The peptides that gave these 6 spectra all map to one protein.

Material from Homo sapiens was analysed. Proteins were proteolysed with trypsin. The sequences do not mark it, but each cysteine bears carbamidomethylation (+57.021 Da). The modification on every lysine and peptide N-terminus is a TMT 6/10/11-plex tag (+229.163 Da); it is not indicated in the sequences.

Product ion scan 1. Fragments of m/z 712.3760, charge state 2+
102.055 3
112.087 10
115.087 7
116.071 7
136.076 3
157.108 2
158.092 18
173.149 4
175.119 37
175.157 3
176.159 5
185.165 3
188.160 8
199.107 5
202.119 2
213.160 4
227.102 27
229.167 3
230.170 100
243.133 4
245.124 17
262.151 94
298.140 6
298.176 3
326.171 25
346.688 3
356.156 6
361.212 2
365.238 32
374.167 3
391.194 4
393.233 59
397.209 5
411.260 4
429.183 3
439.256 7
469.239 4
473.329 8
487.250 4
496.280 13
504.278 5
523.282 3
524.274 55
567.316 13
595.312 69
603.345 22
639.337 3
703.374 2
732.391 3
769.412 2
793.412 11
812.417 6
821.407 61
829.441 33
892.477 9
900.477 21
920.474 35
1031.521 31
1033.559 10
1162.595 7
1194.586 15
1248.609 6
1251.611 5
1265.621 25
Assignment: YMAPEVLESR (confidence 0.99)
Identified fragments:
230.170 tag ion
262.151 y2+
595.312 b3+
821.407 b5+
393.233 b1+
524.274 b2+
175.119 y1+
920.474 b6+
829.441 y7+
365.238 a1+
1031.521 y9+
227.102 internal-PE
326.171 internal-PEV
603.345 y5+
900.477 y8+
158.092 y1-NH3+
245.124 y2-NH3+
496.280 a2+
567.316 a3+
793.412 a5+
1033.559 b7+
112.087 imm R-NH3
892.477 a6+
439.256 internal-PEVL
1162.595 b8+
812.417 y7-NH3+
298.140 internal-APE
504.278 y4+
397.209 internal-APEV
199.107 internal-PE-CO
391.194 y3+
243.133 internal-LE
213.160 internal-VL
487.250 y4-NH3+
374.167 y3-NH3+
102.055 imm E
732.391 y6+
429.183 internal-MAPE
185.165 internal-VL-CO
136.076 imm Y
703.374 prec-H2O++
157.108 y1-H2O+

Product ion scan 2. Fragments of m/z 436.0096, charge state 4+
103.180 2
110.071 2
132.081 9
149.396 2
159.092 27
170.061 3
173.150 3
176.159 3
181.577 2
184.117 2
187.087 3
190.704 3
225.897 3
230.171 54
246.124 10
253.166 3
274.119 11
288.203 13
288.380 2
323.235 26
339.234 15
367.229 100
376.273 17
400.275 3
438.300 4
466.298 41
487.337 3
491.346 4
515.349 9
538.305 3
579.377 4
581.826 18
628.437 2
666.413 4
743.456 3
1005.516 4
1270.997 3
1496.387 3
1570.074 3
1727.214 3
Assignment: HVISWEDLRK (confidence 0.99)
Identified fragments:
367.229 b1+
230.171 tag ion
466.298 b2+
159.092 imm W
323.235 y3++
581.826 y7++
376.273 y1+
339.234 a1+
274.119 internal-SW
246.124 internal-SW-CO
515.349 y2-NH3+
438.300 a2+
666.413 b4+
579.377 b3+
538.305 y6++
743.456 y4-NH3+
110.071 imm H
184.117 b1++
628.437 y3-NH3+

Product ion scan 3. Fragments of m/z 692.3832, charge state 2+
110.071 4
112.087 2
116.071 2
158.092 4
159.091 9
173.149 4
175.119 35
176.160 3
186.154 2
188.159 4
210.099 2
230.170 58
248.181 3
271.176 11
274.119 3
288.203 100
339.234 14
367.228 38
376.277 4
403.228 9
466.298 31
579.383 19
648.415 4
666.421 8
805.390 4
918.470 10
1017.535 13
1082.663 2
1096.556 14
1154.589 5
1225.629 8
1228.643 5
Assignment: HVISWEDLR (confidence 0.99)
Identified fragments:
288.203 y2+
230.170 tag ion
367.228 b1+
175.119 y1+
466.298 b2+
579.383 b3+
339.234 a1+
1096.556 b7+
1017.535 y8+
271.176 y2-NH3+
918.470 y7+
159.091 imm W
403.228 y3+
666.421 b4+
158.092 y1-NH3+
805.390 y6+
110.071 imm H
274.119 internal-SW
112.087 imm R-NH3

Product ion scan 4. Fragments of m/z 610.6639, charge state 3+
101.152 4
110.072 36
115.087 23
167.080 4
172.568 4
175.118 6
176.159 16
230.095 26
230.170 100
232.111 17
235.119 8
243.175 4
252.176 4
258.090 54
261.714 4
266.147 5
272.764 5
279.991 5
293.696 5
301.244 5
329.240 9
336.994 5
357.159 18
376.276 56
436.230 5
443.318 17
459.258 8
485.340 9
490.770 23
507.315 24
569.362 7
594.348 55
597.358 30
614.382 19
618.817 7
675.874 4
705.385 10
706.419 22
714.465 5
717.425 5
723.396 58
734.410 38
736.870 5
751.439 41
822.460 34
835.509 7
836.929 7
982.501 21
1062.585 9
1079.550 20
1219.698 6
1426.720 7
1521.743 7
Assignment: VREHPCVESMK (confidence 0.99)
Identified fragments:
230.170 tag ion
723.396 y4+
376.276 y1+
594.348 y3+
258.090 internal-PC
751.439 b4+
734.410 b4-NH3+
110.072 imm H
822.460 y5+
597.358 b3-NH3+
230.095 internal-PC-CO
507.315 y2+
982.501 y6+
1079.550 y7+
614.382 b3+
357.159 internal-PCV
705.385 y4-H2O+
485.340 b2+
329.240 b1+
235.119 internal-HP
618.817 b8++
301.244 a1+
243.175 b2++

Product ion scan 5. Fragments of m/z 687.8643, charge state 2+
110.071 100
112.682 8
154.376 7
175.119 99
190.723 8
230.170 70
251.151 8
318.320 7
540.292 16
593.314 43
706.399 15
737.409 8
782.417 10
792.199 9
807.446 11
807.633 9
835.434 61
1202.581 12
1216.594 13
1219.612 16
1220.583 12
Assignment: FSELEHLDR (confidence 0.95)
Identified fragments:
110.071 imm H
175.119 y1+
230.170 tag ion
835.434 b5+
593.314 b3+
540.292 y4+
706.399 b4+
807.446 a5+
782.417 y6+
251.151 internal-HL

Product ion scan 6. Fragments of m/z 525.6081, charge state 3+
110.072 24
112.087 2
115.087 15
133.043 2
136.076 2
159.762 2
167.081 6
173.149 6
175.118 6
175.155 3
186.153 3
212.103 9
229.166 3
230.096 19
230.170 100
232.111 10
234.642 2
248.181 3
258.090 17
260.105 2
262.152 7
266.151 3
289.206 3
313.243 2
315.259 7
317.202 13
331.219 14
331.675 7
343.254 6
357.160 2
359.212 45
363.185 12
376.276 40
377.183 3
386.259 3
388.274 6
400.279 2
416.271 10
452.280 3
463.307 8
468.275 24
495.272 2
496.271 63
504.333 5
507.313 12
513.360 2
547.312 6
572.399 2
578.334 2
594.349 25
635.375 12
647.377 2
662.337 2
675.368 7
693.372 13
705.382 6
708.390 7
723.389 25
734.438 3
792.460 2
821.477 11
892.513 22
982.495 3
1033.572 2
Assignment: EHPCVESMK (confidence 0.99)
Identified fragments:
230.170 tag ion
496.271 b2+
359.212 b1+
376.276 y1+
723.389 y4+
594.349 y3+
110.072 imm H
468.275 a2+
230.096 internal-PC-CO
258.090 internal-PC
331.219 a1+
507.313 y2+
232.111 internal-CV-CO
705.382 y4-H2O+
982.495 y6+
377.183 b4++
260.105 internal-CV
133.043 imm C(cam)
357.160 internal-PCV

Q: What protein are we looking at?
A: TGF-beta receptor type-2 (TGFBR2, P37173).

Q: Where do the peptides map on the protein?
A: HVISWEDLR (340-348), HVISWEDLRK (340-349), YMAPEVLESR (424-433), VREHPCVESMK (478-488), EHPCVESMK (480-488), FSELEHLDR (538-546).

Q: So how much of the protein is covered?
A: The protein has 567 residues and they cover 40 of them (7%).